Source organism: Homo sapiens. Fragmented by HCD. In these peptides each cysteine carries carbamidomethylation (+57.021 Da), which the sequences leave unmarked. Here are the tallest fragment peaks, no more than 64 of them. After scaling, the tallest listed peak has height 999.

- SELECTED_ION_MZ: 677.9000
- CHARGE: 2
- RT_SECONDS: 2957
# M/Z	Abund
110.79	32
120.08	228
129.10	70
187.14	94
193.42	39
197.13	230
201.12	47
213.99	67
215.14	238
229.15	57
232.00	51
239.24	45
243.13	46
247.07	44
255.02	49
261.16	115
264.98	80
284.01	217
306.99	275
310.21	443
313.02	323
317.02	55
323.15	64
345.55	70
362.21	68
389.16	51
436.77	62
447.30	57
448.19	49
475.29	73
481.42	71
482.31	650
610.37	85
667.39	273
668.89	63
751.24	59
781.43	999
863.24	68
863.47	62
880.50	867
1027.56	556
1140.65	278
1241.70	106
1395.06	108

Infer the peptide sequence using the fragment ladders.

The neutral mass calculated from the precursor m/z 677.9000 and charge 2+ is 1353.785 Da.

y ladder from the C-terminus, baseline water + proton = 19.018:
y2 229.15: +210.13 = maybe L/I + P; order not shown
y4 482.31: +253.16 = maybe P + R; order not shown
y5 610.37: +128.06 = Q
y6 667.39: +57.02 = G
y7 781.43: +114.04 = N
y8 880.50: +99.07 = V
y9 1027.56: +147.06 = F
y10 1140.65: +113.09 = L/I
y11 1241.70: +101.05 = T
Spacing between the final y ion and MH+: 113.09 = L/I

b series, read from the N-terminus, starting from a proton (1.007):
b2 215.14: +214.13 = maybe L/I + T; order not shown
b4 475.29: +260.15 = maybe F + L/I; order not shown

From these steps alone: LTLFVNGQ[253.16][210.13]. I and L are not distinguished.

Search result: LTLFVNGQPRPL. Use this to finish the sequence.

The gap of 253.16 is PR, calculated 253.154.
The gap of 210.13 is PL, calculated 210.137.
Whole peptide: calculated 1353.777 Da, measured 1353.785.

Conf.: 90%
Peak assignments: imm F at 120.08, a2 at 187.14, b2-18 at 197.13, b2 at 215.14, y2 at 229.15, internal-LF at 261.16, b3-18 at 310.21, internal-TLF at 362.21, a4 at 447.30, b4 at 475.29, y4 at 482.31, y5 at 610.37, y6 at 667.39, p-18(2+) at 668.89, y7 at 781.43, y8-17 at 863.47, y8 at 880.50, y9 at 1027.56, y10 at 1140.65, y11 at 1241.70